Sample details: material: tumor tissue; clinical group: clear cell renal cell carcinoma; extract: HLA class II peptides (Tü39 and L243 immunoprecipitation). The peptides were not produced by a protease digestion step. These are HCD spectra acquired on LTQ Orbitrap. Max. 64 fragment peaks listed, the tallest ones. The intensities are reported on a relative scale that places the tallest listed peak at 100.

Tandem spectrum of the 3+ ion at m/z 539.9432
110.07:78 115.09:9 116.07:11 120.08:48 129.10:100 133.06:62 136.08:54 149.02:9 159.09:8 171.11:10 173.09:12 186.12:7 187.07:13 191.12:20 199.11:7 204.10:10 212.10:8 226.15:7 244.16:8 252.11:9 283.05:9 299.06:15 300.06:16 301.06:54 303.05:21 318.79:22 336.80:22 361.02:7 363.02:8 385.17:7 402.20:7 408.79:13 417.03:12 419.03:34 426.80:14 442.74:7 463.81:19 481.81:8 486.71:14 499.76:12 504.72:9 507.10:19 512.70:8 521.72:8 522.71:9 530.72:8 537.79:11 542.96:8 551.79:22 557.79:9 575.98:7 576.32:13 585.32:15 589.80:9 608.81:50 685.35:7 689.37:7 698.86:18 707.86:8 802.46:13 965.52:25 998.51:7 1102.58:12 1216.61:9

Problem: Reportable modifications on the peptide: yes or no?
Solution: None.

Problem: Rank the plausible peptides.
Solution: AFSRVQIYHNPTAN - confident, 99%

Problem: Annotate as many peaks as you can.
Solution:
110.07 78 imm H
115.09 9 none
116.07 11 none
120.08 48 imm F
129.10 100 none
133.06 62 y1
136.08 54 imm Y
149.02 9 none
159.09 8 none
171.11 10 internal-PT-CO
173.09 12 internal-TA
186.12 7 none
187.07 13 y2-NH3
191.12 20 a2
199.11 7 internal-PT
204.10 10 y2
212.10 8 internal-NP
226.15 7 none
244.16 8 none
252.11 9 internal-HN
283.05 9 none
299.06 15 none
300.06 16 none
301.06 54 none
303.05 21 none
318.79 22 none
336.80 22 none
361.02 7 none
363.02 8 none
385.17 7 y4-NH3
402.20 7 y4
408.79 13 none
417.03 12 none
419.03 34 none
426.80 14 none
442.74 7 none
463.81 19 none
481.81 8 none
486.71 14 none
499.76 12 none
504.72 9 none
507.10 19 none
512.70 8 none
521.72 8 none
522.71 9 none
530.72 8 none
537.79 11 none
542.96 8 none
551.79 22 b9²⁺
557.79 9 none
575.98 7 none
576.32 13 none
585.32 15 none
589.80 9 none
608.81 50 b10²⁺
685.35 7 none
689.37 7 b6
698.86 18 b12-H2O²⁺
707.86 8 b12²⁺
802.46 13 b7
965.52 25 b8
998.51 7 none
1102.58 12 b9
1216.61 9 b10

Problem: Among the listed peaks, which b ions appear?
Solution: b6, b7, b8, b9, b10 and b12.